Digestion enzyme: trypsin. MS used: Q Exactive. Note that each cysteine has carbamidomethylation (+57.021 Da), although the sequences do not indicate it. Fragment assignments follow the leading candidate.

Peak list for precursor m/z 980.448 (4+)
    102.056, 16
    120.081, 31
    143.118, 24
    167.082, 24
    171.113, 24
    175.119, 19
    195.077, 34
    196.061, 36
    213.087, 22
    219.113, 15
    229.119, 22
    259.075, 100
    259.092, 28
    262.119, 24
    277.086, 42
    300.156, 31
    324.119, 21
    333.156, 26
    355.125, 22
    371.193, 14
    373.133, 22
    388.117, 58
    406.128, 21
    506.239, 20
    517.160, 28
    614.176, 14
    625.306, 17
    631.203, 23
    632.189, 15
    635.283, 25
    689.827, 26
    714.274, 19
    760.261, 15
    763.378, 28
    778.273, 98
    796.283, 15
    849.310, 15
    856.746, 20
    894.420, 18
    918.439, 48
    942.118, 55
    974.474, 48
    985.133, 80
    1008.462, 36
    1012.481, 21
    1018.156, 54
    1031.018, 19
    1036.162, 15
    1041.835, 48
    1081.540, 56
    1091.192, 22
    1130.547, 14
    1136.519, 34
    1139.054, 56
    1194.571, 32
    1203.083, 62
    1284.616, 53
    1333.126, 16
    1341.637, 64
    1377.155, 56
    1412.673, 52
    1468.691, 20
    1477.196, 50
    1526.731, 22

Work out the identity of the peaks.
102.06 [a1]; 120.08 [Imm-F]; 143.12 [internal AV-CO]; 171.11 [internal AV]; 175.12 [y1]; 213.09 [b2-CH4SO]; 219.11 [internal FA]; 229.12 [internal VE]; 259.08 [b2-H2O]; 259.09 [internal EE]; 262.12 [internal NF]; 277.09 [b2]; 300.16 [internal AVE]; 333.16 [internal NFA]; 355.13 [internal EEN-H2O]; 371.19 [internal EIQ]; 373.13 [internal EEN]; 388.12 [b3-H2O]; 406.13 [b3]; 506.24 [y4]; 517.16 [b4-H2O]; 625.31 [y10++]; 631.20 [b5-H2O]; 632.19 [b5-NH3]; 635.28 [y5]; 689.83 [y11++]; 763.38 [y6]; 778.27 [b6-H2O]; 796.28 [b6]; 849.31 [b7-H2O]; 856.75 [y21+++]; 894.42 [y7]; 918.44 [y23+++]; 942.12 [y24+++]; 974.47 [y16++]; 985.13 [y25+++]; 1008.46 [y8]; 1018.16 [y26+++]; 1031.02 [y17++]; 1041.84 [y27+++]; 1081.54 [y18++]; 1130.55 [y19-NH3++]; 1136.52 [y9]; 1139.05 [y19++]; 1194.57 [y20-NH3++]; 1203.08 [y20++]; 1284.62 [y21++]; 1333.13 [y22-NH3++]; 1341.64 [y22++]; 1377.16 [y23++]; 1412.67 [y24++]; 1468.69 [y25-NH3++]; 1477.20 [y25++]; 1526.73 [y26++]

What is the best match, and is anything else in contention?
EM(+15.99)EENFAVEAANYQDTIGRLQDEIQNMKEEMAR - secure

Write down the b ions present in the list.
b2, b3 and b6.

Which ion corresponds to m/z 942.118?
That's y24+++ at m/z 942.118, in other words the last 24 residues (AANYQDTIGRLQDEIQNMKEEMAR), charge 3+.

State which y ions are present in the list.
y1, y4, y5, y6, y7, y8, y9, y10, y11, y16, y17, y18, y19, y20, y21, y22, y23, y24, y25, y26 and y27.